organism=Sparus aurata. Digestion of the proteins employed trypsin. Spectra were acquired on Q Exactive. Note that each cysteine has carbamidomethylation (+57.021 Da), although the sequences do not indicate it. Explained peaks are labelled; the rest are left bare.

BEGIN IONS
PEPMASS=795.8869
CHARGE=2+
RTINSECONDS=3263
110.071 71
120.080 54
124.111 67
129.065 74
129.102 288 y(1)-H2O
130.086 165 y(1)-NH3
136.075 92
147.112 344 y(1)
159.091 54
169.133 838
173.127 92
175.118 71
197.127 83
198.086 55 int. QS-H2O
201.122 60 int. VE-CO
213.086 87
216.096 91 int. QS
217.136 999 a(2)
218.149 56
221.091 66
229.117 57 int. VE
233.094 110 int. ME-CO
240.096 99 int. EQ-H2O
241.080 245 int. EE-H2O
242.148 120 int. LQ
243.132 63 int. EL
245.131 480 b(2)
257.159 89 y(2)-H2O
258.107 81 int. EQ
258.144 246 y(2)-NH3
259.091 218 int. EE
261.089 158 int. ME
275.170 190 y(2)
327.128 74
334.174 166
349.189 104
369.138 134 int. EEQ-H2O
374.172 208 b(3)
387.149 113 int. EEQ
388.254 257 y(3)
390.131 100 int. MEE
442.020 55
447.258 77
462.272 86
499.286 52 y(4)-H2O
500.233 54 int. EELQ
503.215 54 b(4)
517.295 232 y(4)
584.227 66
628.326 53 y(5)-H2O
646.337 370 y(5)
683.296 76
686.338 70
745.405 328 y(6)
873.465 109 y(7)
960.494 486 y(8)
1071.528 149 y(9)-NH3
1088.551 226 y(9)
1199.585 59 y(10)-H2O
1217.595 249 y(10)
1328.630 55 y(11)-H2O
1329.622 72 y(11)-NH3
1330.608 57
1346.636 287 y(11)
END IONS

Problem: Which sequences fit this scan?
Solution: LMEEQSQVEELQK
Confidence: almost certain